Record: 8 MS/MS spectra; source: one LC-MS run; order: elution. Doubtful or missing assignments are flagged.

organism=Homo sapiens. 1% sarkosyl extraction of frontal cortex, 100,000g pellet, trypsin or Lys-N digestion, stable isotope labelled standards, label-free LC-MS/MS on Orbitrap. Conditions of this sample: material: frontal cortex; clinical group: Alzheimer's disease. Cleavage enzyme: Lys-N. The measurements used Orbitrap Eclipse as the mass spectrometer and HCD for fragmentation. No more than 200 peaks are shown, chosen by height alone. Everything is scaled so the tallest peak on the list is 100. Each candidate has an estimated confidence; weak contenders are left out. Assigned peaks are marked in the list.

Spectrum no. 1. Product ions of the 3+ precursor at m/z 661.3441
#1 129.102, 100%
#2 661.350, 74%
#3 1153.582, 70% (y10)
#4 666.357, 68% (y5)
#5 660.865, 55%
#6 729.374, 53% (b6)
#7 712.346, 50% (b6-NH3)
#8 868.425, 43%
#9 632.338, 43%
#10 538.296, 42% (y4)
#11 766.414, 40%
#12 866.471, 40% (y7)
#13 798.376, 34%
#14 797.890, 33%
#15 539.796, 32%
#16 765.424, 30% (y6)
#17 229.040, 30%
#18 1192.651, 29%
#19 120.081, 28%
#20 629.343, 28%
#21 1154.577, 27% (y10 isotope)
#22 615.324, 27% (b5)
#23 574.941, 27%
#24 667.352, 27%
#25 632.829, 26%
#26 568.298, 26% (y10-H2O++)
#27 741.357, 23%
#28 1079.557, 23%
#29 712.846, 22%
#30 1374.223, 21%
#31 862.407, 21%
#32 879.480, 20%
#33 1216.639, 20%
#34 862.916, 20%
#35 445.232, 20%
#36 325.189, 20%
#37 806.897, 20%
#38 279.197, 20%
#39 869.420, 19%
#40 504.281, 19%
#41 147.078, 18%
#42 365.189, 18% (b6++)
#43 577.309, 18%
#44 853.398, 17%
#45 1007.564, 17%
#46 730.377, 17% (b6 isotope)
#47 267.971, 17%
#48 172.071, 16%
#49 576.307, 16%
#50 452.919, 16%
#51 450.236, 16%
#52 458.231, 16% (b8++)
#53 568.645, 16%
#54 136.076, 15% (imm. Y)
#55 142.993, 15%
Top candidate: KC(+57.02)IVNNVSAETVQTVRY with an M+1 precursor
ID confidence: confident, 99%
Other possibilities: none
Chemical formula: C84H141N25O28S
Protein: Spartin (SPART, Q8N0X7)
Residues: 561-577
Observed mass: 1981.010 Da (M+1 peak)

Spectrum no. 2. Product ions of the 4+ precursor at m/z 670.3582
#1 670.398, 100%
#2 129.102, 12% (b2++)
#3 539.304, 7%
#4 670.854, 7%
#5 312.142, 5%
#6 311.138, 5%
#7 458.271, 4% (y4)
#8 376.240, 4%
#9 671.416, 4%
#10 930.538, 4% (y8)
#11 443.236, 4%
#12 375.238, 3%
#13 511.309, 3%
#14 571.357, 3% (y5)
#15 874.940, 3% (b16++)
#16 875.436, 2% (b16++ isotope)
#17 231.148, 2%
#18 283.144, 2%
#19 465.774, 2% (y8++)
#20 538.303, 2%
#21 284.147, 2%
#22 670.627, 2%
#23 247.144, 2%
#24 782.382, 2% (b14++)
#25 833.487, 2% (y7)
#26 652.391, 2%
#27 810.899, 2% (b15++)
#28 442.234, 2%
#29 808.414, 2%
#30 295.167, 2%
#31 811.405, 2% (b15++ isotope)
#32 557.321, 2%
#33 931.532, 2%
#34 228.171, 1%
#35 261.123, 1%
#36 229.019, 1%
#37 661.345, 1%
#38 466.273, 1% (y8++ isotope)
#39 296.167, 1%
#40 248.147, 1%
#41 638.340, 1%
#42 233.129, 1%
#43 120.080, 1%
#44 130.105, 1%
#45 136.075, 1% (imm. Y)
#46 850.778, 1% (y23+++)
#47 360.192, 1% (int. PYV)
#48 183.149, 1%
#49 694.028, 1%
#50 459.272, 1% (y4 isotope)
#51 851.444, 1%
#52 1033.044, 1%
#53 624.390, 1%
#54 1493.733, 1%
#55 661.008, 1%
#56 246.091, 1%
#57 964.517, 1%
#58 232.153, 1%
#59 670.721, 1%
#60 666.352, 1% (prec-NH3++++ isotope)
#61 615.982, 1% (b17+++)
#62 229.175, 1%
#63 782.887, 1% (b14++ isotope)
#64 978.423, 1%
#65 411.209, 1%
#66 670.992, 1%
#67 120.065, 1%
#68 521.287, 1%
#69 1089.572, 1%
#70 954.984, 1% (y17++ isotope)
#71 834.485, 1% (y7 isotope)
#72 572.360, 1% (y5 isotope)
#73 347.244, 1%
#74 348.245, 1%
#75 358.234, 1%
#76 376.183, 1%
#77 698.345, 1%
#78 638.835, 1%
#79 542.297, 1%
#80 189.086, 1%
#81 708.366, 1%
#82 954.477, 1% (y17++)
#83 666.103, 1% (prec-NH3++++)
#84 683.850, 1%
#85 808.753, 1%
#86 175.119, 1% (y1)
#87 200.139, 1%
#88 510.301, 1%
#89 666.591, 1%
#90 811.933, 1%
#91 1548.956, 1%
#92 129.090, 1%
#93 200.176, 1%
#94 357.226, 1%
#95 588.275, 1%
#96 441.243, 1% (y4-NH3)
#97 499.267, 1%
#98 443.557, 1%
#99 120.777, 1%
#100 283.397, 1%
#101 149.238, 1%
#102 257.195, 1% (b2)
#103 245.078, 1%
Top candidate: KKMNLGVGAYRDDN(+0.98)GKPYVLPSVR
ID confidence: likely, 75%
Other possibilities: none
Observed mass: 2677.404 Da

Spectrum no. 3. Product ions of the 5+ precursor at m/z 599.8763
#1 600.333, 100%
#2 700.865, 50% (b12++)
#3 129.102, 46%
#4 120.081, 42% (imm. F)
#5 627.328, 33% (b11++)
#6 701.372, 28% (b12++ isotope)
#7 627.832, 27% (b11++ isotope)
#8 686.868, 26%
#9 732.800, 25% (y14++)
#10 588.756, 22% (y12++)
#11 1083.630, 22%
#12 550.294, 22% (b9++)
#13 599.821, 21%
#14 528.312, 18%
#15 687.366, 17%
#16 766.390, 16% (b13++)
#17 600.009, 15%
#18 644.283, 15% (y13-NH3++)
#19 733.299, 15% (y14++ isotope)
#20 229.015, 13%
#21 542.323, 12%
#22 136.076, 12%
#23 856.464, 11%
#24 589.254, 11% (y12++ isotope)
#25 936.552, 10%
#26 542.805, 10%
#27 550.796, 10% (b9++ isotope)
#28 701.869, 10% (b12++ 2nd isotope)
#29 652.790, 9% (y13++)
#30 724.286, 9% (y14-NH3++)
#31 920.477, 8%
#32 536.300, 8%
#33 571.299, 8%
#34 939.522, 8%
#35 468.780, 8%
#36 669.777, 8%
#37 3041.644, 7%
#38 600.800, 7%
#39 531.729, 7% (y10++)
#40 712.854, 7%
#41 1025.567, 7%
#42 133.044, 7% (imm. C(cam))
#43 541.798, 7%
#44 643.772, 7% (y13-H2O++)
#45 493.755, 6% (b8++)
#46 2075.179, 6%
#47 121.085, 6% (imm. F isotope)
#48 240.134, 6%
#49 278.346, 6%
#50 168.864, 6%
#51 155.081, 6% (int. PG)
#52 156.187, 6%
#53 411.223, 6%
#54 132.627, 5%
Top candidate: KGSC(+57.02)FHRIIPGFMC(+57.02)QGGDFTRHN(+0.98)GTGG
ID confidence: likely, 75%
Other possibilities: none
Observed mass: 2994.345 Da

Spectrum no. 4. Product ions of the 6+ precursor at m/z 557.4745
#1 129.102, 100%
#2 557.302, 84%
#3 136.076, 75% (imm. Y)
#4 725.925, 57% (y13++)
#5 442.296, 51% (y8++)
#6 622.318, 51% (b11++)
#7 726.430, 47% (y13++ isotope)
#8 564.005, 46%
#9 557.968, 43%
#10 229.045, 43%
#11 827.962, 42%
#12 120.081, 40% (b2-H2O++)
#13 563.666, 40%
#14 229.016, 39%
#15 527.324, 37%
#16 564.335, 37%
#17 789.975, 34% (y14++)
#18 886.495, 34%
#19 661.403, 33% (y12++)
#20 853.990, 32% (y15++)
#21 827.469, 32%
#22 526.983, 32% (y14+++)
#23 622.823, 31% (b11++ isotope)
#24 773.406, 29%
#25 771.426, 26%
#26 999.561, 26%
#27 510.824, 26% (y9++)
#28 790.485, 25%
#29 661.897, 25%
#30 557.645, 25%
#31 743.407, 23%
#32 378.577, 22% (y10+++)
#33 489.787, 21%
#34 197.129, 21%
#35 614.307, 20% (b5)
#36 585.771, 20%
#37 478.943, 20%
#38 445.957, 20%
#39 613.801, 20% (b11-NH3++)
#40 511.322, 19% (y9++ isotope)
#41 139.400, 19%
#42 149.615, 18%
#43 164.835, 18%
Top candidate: KQLEDGRTLSDYNIQKESTLHLVLRLRGG
ID confidence: probable, 90%
Other possibilities: none
Chemical formula: C144H243N45O46
Observed mass: 3338.803 Da

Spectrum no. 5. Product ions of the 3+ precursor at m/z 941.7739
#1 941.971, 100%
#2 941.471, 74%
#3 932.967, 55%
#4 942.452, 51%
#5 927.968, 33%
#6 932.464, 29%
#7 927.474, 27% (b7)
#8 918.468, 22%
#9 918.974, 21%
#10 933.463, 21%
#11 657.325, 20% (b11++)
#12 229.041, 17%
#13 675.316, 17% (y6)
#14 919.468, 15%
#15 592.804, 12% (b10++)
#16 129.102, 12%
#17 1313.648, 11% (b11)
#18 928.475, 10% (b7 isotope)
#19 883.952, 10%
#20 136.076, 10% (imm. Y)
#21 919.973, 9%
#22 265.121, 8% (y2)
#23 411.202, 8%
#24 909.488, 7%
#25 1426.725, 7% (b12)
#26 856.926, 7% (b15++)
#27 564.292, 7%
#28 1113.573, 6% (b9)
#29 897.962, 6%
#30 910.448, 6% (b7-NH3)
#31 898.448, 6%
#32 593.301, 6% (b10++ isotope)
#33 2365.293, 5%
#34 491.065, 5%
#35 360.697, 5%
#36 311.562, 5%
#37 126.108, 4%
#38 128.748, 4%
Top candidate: KAYH(+57.02)EQLSVAEITNAC(+57.02)FEPANQM(+15.99)V
ID confidence: unlikely, 20%
Other possibilities: (+57.02)-KAYHEQLSVAEITNAC(+57.02)FEPANQM(+15.99)V (unlikely, 10%); KAYHE(+57.02)QLSVAEITNAC(+57.02)FEPANQM(+15.99)V (unlikely, 5%)
Observed mass: 2822.300 Da

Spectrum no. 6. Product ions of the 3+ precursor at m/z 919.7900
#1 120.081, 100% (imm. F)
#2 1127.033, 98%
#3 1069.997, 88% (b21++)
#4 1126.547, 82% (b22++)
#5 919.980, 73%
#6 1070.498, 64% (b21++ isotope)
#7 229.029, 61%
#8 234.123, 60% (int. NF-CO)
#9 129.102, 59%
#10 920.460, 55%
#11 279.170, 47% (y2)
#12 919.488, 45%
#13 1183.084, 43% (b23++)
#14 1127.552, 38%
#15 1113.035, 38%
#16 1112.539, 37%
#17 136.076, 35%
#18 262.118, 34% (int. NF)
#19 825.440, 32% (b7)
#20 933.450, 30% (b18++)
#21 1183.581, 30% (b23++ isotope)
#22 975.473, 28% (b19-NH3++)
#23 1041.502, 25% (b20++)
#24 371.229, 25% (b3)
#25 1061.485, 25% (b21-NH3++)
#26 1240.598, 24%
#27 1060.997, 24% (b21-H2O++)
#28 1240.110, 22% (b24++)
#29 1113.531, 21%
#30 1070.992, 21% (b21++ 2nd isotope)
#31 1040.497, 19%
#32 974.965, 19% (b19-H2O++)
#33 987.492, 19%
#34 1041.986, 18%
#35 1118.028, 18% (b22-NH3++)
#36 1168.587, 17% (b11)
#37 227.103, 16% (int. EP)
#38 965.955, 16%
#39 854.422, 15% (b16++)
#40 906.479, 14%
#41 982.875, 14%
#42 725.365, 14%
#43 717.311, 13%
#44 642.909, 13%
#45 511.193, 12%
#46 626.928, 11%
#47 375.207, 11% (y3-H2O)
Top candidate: KIEPELDGSAQVTSHDASTN(+0.98)GLINFI
ID confidence: probable, 85%
Other possibilities: none
Chemical formula: C119H189N31O44
Protein: Glucose-6-phosphate isomerase (GPI, P06744)
Residues: 524-549
Observed mass: 2756.348 Da

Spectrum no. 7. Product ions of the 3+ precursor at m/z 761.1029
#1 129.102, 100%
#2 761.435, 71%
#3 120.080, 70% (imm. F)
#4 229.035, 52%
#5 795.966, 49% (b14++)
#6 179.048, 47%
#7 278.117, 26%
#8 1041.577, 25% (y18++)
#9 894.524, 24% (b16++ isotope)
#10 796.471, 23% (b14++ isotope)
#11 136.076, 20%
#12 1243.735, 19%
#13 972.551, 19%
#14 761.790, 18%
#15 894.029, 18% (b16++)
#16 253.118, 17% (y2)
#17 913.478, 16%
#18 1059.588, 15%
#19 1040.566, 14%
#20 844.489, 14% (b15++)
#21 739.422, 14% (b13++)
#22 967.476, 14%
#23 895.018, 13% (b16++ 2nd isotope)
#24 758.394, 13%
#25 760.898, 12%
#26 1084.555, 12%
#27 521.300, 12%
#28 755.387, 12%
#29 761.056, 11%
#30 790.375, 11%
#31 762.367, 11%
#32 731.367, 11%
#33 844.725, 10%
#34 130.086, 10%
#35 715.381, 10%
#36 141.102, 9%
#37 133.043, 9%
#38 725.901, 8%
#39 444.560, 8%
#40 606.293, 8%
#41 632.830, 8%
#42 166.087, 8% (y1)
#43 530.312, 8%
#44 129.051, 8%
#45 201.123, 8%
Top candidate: KAKPALED(+57.02)LRQGLLPVLESF
ID confidence: unlikely, 15%
Other possibilities: KAK(+57.02)PALEDLRQGLLPVLESF (unlikely, 15%); KAKPALE(+57.02)DLRQGLLPVLESF (unlikely, 10%)
Observed mass: 2280.287 Da

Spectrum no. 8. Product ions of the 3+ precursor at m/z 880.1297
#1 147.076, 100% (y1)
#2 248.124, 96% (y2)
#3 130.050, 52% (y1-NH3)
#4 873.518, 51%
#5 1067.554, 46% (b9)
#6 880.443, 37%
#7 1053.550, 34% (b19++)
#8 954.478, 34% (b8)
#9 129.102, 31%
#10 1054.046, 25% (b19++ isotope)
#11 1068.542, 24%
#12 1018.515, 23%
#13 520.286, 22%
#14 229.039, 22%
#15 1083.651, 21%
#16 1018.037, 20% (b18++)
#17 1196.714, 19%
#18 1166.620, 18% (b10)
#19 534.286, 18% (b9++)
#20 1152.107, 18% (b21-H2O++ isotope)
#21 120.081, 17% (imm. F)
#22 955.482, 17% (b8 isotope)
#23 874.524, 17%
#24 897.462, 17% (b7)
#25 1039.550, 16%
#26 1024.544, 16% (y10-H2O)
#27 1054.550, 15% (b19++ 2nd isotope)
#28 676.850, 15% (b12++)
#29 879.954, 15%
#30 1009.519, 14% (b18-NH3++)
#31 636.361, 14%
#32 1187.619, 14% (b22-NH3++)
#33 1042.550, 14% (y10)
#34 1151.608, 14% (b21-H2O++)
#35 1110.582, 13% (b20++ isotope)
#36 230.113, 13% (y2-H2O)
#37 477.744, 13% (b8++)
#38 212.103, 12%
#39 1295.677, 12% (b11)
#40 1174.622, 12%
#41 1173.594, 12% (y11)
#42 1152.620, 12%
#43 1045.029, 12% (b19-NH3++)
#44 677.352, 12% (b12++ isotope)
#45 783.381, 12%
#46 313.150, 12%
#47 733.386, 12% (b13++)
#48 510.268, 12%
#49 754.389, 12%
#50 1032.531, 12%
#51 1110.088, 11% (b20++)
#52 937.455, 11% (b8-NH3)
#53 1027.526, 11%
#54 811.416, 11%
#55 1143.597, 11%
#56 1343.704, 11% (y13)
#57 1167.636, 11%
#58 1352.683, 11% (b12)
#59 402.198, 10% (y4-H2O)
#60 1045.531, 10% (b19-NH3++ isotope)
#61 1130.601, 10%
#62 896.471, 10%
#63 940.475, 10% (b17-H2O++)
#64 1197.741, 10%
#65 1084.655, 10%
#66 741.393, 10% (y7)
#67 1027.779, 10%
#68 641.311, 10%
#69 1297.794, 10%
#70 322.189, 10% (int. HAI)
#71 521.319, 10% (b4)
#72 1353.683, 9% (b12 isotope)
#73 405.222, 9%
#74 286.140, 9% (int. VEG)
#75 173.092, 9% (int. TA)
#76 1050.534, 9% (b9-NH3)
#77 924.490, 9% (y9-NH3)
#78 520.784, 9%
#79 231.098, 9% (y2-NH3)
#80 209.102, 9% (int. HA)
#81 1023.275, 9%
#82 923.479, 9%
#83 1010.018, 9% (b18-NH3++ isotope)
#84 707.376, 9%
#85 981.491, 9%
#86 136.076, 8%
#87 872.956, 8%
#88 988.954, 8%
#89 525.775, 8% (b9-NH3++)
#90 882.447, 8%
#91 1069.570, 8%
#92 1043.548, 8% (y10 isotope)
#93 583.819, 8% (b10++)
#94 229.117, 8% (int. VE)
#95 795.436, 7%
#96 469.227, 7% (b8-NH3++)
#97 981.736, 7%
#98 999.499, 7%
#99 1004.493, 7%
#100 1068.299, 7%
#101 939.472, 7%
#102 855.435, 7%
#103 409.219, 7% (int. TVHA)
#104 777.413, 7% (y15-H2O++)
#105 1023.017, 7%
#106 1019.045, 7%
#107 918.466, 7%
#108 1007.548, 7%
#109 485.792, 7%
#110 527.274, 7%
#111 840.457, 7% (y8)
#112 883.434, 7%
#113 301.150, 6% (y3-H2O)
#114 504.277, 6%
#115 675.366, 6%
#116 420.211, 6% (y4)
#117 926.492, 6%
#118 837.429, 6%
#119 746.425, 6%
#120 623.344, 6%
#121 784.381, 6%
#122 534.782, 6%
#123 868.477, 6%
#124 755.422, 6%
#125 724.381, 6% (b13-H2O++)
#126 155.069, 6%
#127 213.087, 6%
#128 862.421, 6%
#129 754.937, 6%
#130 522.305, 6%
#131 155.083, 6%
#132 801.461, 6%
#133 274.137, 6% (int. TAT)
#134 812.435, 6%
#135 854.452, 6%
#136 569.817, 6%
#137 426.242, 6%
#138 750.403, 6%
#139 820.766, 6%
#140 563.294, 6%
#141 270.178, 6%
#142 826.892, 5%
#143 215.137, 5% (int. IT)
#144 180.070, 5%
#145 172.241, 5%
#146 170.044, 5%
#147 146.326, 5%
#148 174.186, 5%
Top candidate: (+43.01)-KVIHDNFGIVEGLMTTVHAITATQ
ID confidence: possible, 45%
Other possibilities: K(+43.01)VIHDNFGIVEGLMTTVHAITATQ (unlikely, 20%)
Observed mass: 2637.367 Da